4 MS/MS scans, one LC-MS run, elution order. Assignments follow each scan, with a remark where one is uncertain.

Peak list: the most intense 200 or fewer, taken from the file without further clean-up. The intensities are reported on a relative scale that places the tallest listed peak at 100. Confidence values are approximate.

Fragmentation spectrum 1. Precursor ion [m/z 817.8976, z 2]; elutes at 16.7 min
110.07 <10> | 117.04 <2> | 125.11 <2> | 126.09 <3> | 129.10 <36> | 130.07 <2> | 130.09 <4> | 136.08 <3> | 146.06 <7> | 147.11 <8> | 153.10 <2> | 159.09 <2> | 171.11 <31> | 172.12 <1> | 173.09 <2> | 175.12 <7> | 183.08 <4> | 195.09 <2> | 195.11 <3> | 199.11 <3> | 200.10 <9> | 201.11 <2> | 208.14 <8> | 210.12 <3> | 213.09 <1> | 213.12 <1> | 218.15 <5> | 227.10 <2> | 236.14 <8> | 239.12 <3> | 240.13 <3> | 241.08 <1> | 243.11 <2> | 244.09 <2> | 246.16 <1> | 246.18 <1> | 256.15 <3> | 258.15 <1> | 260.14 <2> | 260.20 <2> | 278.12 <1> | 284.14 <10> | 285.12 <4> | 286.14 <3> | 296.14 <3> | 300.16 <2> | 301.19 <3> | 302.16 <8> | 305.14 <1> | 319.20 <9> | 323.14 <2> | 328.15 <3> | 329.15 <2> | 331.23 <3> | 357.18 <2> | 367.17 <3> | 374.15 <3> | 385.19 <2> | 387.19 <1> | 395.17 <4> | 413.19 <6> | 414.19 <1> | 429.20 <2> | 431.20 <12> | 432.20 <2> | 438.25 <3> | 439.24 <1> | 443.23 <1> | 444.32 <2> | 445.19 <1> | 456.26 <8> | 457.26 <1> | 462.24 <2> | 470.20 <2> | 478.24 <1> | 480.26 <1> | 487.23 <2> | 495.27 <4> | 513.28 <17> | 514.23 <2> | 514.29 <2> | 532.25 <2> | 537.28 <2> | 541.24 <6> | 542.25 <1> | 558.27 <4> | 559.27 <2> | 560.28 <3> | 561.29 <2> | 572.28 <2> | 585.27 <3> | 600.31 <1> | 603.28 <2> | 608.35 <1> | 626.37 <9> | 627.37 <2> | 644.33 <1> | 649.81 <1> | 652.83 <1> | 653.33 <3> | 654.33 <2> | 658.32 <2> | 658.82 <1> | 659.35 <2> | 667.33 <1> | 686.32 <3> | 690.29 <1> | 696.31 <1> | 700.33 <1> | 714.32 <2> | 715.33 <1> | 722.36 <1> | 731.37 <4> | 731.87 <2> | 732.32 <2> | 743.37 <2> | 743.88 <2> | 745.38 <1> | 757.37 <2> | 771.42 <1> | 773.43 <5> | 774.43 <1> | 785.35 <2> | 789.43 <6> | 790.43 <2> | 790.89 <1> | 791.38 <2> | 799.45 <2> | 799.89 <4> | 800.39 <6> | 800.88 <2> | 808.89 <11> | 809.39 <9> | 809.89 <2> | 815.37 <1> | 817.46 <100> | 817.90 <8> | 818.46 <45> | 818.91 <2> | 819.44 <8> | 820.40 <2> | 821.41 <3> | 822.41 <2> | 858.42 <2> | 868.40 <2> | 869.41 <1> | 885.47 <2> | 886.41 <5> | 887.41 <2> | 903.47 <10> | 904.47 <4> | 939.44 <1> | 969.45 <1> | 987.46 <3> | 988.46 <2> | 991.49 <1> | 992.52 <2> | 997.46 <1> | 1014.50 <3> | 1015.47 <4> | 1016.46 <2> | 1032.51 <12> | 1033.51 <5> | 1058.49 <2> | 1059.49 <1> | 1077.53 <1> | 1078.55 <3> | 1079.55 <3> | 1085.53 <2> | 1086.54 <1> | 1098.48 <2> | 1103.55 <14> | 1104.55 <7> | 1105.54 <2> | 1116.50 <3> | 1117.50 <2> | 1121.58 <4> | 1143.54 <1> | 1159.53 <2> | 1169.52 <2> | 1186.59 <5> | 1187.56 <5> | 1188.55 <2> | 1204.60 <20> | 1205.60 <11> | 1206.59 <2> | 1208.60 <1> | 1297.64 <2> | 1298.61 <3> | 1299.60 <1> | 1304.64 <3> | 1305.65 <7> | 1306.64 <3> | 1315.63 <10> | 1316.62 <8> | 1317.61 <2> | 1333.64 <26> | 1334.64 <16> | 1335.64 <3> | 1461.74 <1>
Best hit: [Delta:H(2)C(2)]-M[Oxidation]KETAENYLGHTAK 80%
Observed mass: 1633.781 Da
Matched peaks: 110.07 is Imm-H; 129.10 is y1-H2O; 130.09 is y1-NH3; 136.08 is Imm-Y; 146.06 is a1; 147.11 is y1; 171.11 is int(LG); 172.12 is int(LG) iso1; 173.09 is int(TA); 195.09 is int(GH); 218.15 is y2; 239.12 is int(HT); 240.13 is int(KE-H2O); 244.09 is int(EN); 258.15 is int(KE); 278.12 is int(GHT-H2O); 284.14 is b2-H2O; 285.12 is b2-NH3; 296.14 is int(GHT); 301.19 is y3-H2O; 302.16 is b2; 319.20 is y3; 367.17 is int(GHTA); 413.19 is b3-H2O; 414.19 is b3-H2O iso1; 431.20 is b3; 432.20 is b3 iso1; 438.25 is y4-H2O; 443.23 is y8-H2O++; 456.26 is y4; 457.26 is y4 iso1; 495.27 is y5-H2O; 513.28 is y5; 514.23 is b4-H2O; 514.29 is y5 iso1; 532.25 is b4; 585.27 is b5-H2O; 603.28 is b5; 608.35 is y6-H2O; 626.37 is y6; 627.37 is y6 iso1; 658.32 is y12-H2O++; 658.82 is y12-H2O++ iso1; 667.33 is y12++; 700.33 is b12-H2O++; 714.32 is b6-H2O; 715.33 is b6-H2O iso1; 722.36 is y13-H2O++; 731.37 is y13++; 731.87 is y13++ iso1; 732.32 is b6; 771.42 is y7-H2O; 789.43 is y7; 790.43 is y7 iso1; 808.89 is precursor-H2O++; 809.39 is precursor-H2O++ iso1; 809.89 is precursor-H2O++ iso2; 817.90 is precursor++; 885.47 is y8-H2O; 903.47 is y8; 904.47 is y8 iso1; 1014.50 is y9-H2O; 1032.51 is y9; 1033.51 is y9 iso1; 1085.53 is y10-H2O; 1086.54 is y10-H2O iso1; 1103.55 is y10; 1104.55 is y10 iso1; 1186.59 is y11-H2O; 1187.56 is y11-NH3; 1204.60 is y11; 1205.60 is y11 iso1; 1315.63 is y12-H2O; 1316.62 is y12-H2O iso1; 1333.64 is y12; 1334.64 is y12 iso1; 1335.64 is y12 iso2; 1461.74 is y13

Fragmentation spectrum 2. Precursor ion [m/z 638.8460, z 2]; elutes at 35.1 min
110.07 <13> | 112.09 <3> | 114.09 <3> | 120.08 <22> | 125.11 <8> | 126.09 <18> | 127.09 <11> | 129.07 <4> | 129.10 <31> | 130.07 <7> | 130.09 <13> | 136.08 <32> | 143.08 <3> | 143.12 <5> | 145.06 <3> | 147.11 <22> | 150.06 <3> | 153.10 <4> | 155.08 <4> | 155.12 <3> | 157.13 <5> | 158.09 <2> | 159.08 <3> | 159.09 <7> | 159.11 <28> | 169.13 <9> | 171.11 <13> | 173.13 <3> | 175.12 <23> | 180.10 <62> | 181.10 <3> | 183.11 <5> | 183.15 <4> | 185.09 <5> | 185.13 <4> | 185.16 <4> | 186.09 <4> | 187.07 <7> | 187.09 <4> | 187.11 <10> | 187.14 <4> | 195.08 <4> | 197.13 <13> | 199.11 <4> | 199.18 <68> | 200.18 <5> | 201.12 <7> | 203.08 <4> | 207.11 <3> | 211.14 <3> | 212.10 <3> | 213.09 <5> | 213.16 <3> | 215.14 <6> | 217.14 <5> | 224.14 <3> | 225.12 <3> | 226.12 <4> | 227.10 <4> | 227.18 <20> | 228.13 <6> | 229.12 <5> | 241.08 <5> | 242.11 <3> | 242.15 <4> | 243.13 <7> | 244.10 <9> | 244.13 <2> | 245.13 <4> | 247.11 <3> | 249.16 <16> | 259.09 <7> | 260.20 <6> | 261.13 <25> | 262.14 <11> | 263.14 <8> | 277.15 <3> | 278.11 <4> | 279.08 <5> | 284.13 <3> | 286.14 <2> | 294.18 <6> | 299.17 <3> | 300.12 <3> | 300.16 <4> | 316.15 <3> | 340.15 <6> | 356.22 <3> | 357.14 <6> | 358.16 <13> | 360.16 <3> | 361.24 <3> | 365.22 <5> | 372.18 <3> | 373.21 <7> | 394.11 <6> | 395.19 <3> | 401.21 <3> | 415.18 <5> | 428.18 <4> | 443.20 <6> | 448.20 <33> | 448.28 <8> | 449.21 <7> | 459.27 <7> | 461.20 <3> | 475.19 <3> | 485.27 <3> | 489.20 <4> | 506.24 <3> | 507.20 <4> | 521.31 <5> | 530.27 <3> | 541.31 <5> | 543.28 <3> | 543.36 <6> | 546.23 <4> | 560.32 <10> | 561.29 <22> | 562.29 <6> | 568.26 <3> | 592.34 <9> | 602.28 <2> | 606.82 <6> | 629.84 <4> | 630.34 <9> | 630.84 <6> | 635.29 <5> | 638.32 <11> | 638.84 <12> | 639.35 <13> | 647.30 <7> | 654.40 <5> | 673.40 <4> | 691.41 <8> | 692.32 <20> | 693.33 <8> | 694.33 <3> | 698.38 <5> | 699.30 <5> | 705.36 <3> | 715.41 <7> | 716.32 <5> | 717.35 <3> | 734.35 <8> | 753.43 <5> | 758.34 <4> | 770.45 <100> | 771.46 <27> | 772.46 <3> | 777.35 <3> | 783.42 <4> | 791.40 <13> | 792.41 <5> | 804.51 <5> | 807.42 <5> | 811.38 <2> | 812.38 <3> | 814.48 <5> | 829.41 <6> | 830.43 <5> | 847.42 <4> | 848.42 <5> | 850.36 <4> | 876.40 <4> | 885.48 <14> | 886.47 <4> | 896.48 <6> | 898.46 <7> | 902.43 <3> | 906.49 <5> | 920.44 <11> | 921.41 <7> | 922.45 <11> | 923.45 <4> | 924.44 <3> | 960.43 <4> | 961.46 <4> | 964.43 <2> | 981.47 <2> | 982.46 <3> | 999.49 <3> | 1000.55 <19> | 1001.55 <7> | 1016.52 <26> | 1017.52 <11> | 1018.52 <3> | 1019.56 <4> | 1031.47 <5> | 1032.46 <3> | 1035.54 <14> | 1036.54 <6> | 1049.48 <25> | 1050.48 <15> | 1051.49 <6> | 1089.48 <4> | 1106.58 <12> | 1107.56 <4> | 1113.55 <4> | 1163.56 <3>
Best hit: [Acetyl]-KALDDMISTLK 40%
Observed mass: 1275.677 Da
Matched peaks: 129.10 is y1-H2O; 130.09 is y1-NH3; 143.12 is a1; 147.11 is y1; 171.11 is b1; 224.14 is b2-H2O; 225.12 is b2-NH3; 242.15 is b2; 260.20 is y2; 361.24 is y3; 448.28 is y4; 568.26 is b5-NH3; 629.84 is precursor-H2O++; 630.34 is precursor-NH3++; 630.84 is precursor-NH3++ iso1; 638.84 is precursor++; 699.30 is b6-NH3; 716.32 is b6; 807.42 is y7; 812.38 is b7-NH3; 829.41 is b7; 922.45 is y8; 923.45 is y8 iso1; 999.49 is b9-H2O; 1035.54 is y9; 1036.54 is y9 iso1; 1106.58 is y10; 1113.55 is b10-NH3

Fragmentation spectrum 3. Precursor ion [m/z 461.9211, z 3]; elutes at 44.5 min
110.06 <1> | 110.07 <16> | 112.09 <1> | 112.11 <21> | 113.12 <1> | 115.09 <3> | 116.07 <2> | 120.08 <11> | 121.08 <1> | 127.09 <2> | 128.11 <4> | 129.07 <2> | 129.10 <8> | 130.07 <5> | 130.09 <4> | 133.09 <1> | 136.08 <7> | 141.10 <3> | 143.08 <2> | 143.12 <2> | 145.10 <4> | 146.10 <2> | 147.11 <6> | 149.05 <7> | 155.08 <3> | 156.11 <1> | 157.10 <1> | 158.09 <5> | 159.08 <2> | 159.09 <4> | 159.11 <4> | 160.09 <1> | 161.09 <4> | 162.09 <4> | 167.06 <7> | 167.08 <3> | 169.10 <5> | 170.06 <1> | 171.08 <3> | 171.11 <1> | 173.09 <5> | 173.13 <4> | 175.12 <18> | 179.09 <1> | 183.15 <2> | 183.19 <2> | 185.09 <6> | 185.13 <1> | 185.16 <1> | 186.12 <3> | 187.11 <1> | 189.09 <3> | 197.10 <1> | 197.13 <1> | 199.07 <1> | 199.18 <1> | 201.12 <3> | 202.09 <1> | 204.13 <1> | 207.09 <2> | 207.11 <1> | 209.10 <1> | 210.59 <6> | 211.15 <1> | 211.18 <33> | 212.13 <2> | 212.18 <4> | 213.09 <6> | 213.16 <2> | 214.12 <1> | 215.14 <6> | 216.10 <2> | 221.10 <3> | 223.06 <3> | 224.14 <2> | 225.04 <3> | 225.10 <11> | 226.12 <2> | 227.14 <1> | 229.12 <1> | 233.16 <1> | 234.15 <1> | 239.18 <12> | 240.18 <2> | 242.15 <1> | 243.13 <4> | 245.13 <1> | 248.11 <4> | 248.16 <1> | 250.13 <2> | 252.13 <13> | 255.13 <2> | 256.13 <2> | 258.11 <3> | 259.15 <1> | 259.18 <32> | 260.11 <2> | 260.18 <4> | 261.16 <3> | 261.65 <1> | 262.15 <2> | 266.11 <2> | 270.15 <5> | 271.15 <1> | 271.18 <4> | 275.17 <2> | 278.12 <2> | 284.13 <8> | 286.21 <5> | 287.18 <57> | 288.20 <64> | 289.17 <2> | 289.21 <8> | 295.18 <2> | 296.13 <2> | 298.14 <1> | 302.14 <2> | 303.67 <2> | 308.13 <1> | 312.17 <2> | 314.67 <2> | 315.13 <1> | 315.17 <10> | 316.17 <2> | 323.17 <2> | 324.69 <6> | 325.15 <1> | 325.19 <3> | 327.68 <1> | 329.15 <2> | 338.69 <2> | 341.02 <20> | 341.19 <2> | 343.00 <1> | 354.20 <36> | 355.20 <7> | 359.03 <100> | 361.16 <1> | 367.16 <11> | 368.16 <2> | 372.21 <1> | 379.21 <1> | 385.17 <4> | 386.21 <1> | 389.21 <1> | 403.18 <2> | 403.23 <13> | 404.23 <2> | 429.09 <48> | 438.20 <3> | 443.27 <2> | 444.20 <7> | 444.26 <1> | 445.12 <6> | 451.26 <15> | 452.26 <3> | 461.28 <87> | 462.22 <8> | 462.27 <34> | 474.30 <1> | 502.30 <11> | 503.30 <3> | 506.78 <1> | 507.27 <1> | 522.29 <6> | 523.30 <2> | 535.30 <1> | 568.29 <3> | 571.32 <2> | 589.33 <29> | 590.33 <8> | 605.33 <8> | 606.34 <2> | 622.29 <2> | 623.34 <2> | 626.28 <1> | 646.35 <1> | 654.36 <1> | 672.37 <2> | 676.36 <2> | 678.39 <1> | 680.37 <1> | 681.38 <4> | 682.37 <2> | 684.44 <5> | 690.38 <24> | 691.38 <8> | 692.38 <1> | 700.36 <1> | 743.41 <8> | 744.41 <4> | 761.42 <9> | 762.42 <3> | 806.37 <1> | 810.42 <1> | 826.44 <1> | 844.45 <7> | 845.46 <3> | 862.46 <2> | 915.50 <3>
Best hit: [Delta:H(2)C(2)]-VIDPATATSVDLR 90%
Backbone bonds with an ion: 11 of 12 | Observed mass: 1382.741 Da | Residues whose order the peaks leave open: V1-I2
Matched peaks: 112.09 is Imm-R-NH3; 158.09 is y1-NH3; 175.12 is y1; 211.18 is a2; 212.18 is a2 iso1; 239.18 is b2; 240.18 is b2 iso1; 252.13 is int(PAT-H2O); 270.15 is int(PAT); 271.15 is int(PAT) iso1; 271.18 is y2-NH3; 284.13 is int(DPA); 288.20 is y2; 289.21 is y2 iso1; 302.14 is int(SVD); 354.20 is b3; 355.20 is b3 iso1; 372.21 is y7-H2O++; 385.17 is int(DPAT); 386.21 is y3-NH3; 403.23 is y3; 404.23 is y3 iso1; 451.26 is b4; 452.26 is b4 iso1; 502.30 is y4; 503.30 is y4 iso1; 506.78 is y10-H2O++; 507.27 is y10-H2O++ iso1; 522.29 is b5; 523.30 is b5 iso1; 571.32 is y5-H2O; 589.33 is y5; 590.33 is y5 iso1; 605.33 is b6-H2O; 606.34 is b6-H2O iso1; 623.34 is b6; 672.37 is y6-H2O; 676.36 is b7-H2O; 690.38 is y6; 691.38 is y6 iso1; 692.38 is precursor++; 743.41 is y7-H2O; 744.41 is y7-H2O iso1; 761.42 is y7; 762.42 is y7 iso1; 844.45 is y8-H2O; 845.46 is y8-H2O iso1; 862.46 is y8; 915.50 is y9-H2O

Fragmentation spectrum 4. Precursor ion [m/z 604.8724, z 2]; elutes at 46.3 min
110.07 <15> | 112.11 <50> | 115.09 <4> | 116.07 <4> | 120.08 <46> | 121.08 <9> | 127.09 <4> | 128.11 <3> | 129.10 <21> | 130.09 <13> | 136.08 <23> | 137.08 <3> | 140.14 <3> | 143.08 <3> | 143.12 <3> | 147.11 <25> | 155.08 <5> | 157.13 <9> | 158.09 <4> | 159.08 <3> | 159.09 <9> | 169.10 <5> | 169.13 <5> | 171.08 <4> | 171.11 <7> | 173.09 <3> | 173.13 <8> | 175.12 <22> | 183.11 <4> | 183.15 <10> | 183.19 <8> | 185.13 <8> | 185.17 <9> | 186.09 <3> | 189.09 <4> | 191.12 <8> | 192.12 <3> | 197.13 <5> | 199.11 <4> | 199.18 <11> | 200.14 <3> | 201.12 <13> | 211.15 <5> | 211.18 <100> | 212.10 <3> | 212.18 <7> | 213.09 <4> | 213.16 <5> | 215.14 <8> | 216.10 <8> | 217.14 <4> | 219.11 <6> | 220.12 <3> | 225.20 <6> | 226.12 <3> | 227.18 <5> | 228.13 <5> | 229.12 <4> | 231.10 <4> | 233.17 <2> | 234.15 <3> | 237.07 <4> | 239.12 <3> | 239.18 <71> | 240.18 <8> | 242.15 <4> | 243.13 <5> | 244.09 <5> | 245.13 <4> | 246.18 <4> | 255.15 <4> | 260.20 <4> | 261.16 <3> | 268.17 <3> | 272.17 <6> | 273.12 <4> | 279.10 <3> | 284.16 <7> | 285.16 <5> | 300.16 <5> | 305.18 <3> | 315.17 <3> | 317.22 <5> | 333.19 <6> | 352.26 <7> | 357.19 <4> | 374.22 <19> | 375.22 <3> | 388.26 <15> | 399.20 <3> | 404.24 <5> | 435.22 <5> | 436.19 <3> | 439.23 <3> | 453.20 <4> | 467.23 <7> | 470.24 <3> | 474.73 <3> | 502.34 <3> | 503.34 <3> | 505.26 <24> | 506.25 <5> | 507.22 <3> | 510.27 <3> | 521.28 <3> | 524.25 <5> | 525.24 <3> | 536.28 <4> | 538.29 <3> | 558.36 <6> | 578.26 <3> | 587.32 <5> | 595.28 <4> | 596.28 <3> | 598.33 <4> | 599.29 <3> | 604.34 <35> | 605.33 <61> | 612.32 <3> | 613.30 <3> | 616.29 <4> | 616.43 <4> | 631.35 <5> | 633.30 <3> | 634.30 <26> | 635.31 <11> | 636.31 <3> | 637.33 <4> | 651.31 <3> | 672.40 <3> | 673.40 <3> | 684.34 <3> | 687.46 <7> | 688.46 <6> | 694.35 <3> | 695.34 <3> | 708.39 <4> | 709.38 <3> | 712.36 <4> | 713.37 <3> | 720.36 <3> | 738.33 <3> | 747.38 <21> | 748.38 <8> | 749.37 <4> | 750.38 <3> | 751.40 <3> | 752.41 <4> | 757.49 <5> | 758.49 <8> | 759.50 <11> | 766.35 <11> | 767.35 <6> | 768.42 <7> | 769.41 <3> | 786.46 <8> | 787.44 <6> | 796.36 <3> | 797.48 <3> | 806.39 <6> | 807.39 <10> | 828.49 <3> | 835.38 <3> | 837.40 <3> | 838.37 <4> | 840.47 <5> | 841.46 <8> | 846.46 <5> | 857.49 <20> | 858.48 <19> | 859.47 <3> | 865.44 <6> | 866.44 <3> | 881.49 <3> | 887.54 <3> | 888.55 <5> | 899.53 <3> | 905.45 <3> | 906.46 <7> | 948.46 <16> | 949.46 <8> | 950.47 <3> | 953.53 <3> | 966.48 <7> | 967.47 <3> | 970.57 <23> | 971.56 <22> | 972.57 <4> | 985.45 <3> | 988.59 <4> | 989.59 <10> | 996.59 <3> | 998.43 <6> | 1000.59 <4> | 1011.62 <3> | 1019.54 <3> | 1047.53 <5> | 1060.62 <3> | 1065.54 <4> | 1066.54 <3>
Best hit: [Delta:H(2)C(2)]-VLIANNGIAAVK 85%
Backbone bonds with an ion: 9 of 11 | Observed mass: 1207.730 Da | Residues whose order the peaks leave open: V1-L2, G7-I8
Matched peaks: 129.10 is y1-H2O; 130.09 is y1-NH3; 147.11 is y1; 211.18 is a2; 212.18 is a2 iso1; 239.18 is b2; 240.18 is b2 iso1; 242.15 is int(GIA); 246.18 is y2; 317.22 is y3; 352.26 is b3; 388.26 is y4; 558.36 is y6; 672.40 is y7; 786.46 is y8; 857.49 is y9; 970.57 is y10

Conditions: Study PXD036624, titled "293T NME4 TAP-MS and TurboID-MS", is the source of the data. Sample species: Homo sapiens. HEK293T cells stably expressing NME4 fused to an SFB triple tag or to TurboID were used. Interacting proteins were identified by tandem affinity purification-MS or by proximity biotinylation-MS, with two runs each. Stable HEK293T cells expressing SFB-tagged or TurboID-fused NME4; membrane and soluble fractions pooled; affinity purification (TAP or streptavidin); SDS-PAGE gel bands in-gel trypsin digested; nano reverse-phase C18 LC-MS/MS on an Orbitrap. enzyme=trypsin. Tandem mass spectra were obtained on Q Exactive HF by means of HCD fragmentation.